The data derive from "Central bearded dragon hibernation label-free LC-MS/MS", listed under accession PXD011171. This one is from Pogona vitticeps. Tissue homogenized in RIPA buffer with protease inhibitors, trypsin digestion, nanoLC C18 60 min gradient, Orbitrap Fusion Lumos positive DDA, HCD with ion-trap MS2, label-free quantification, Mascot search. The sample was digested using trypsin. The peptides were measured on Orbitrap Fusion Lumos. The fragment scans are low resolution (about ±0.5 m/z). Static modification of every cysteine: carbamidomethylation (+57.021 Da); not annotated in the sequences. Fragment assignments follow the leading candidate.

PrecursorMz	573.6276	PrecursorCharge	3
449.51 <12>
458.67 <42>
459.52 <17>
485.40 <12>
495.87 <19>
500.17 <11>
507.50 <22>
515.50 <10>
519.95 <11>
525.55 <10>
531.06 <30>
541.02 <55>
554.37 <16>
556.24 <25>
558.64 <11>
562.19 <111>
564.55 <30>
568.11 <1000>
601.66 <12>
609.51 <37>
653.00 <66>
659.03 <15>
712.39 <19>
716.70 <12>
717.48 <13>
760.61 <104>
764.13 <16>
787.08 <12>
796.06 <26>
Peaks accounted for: 507.50 [y13+++], 531.06 [y14+++], 541.02 [y9++], 609.51 [y10++], 653.00 [y11++], 760.61 [y13++], 796.06 [y14++]
Matches:
* QASKSHPRDHSALER - secure, 99%
PTMs: none
Calculated mass: 1717.8608 Da
Protein match: Myomesin-1 isoform X1 (MYOM1, A0ABM5GB75)
Measured neutral mass: 1717.861 Da